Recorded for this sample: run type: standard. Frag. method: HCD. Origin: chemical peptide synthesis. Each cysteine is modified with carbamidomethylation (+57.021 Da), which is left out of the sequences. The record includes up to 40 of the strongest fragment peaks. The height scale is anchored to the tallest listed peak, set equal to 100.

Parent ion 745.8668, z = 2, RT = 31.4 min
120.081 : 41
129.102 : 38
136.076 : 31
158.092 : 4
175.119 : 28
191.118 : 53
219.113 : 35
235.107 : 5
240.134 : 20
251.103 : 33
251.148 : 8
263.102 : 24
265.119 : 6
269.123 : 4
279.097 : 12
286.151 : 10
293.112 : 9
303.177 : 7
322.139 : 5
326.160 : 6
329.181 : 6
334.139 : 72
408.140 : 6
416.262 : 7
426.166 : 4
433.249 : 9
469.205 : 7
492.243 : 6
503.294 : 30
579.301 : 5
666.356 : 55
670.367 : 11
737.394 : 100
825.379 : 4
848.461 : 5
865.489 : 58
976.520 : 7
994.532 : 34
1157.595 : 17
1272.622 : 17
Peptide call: AFDYEKAYSLQR
Confidence in the match: near certain, 99%
Not ruled out: n/a
PTMs: none
Molecular formula: C68H99N17O21
Precursor mass error: -0.7 ppm
Matched intensity: 89%
Backbone bonds with an ion: 10 of 11
Order not fixed by the main ion series: A1-F2
Interpreted peaks: 120.08 imm F, 136.08 imm Y, 158.09 y1-NH3, 175.12 y1, 191.12 a2, 219.11 b2, 235.11 internal-AY, 251.10 internal-YS, 263.10 internal-FD, 265.12 internal-YE-CO, 279.10 internal-DY, 286.15 y2-NH3, 293.11 internal-YE, 303.18 y2, 322.14 internal-AYS, 329.18 internal-EKA, 334.14 b3, 408.14 internal-DYE, 416.26 y3, 426.17 internal-FDY, 433.25 y7++, 492.24 internal-YEKA, 503.29 y4, 579.30 y9++, 666.36 y5, 737.39 y6, 825.38 b7, 848.46 y7-NH3, 865.49 y7, 976.52 y8-H2O, 994.53 y8, 1157.60 y9, 1272.62 y10